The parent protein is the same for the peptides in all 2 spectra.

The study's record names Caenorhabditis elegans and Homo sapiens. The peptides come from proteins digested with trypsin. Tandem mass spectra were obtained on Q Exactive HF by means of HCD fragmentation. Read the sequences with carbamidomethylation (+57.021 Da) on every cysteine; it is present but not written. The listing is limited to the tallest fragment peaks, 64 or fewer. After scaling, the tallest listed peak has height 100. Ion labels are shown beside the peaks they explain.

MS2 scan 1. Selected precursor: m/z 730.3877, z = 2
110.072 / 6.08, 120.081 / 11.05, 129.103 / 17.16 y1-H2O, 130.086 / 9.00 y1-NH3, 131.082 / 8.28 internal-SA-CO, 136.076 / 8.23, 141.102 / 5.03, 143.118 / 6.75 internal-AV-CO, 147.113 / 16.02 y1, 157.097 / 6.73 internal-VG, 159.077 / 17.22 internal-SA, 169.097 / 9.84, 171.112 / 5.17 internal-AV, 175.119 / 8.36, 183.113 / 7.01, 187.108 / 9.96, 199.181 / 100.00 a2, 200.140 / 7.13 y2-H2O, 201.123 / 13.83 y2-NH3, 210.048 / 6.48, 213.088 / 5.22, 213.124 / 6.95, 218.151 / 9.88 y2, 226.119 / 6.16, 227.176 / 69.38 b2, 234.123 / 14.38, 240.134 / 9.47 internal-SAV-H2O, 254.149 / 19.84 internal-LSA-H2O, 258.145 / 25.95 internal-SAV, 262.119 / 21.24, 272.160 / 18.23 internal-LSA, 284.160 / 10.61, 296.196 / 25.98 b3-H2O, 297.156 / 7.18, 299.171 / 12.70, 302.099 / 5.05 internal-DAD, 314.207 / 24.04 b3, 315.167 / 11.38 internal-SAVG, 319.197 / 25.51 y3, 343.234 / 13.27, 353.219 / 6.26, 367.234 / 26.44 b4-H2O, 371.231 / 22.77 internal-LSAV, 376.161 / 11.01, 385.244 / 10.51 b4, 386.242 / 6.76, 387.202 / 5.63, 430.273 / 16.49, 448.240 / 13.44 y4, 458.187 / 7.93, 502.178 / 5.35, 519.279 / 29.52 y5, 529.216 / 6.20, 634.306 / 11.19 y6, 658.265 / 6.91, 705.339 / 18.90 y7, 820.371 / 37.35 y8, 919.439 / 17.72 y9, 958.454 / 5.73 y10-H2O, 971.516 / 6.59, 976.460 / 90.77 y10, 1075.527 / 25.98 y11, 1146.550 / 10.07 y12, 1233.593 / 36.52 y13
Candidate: ILSAVGVDADAETAK, probability 99%

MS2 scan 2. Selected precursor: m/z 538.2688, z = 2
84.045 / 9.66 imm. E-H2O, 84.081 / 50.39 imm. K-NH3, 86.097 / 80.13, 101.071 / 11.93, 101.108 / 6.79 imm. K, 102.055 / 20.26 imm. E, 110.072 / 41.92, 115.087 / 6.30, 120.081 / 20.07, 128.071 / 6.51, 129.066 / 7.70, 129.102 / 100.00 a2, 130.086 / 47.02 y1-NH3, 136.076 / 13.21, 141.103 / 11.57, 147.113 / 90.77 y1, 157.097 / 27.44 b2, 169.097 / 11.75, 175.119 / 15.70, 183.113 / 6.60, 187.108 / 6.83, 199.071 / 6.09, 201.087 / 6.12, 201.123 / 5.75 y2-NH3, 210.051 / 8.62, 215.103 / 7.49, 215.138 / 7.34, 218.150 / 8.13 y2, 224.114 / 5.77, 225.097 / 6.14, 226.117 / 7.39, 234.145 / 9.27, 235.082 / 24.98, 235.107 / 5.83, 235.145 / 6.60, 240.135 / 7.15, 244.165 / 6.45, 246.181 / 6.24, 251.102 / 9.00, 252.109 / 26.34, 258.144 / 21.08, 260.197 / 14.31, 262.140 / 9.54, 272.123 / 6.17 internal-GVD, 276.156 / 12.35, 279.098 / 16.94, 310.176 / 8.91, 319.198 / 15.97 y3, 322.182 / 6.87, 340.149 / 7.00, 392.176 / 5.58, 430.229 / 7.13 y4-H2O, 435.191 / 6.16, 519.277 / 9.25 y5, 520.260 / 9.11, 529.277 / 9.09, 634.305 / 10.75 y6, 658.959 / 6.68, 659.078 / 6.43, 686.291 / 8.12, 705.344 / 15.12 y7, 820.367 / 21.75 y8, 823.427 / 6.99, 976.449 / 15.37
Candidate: VGVDADAETAK, probability 99%

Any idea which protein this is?
Large ribosomal subunit protein P2 (rplp-2.2, Q9U1X9, Caenorhabditis elegans).

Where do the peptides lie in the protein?
ILSAVGVDADAETAK (26-40), VGVDADAETAK (30-40).

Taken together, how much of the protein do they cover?
Of 110 residues, they cover 15 (14%).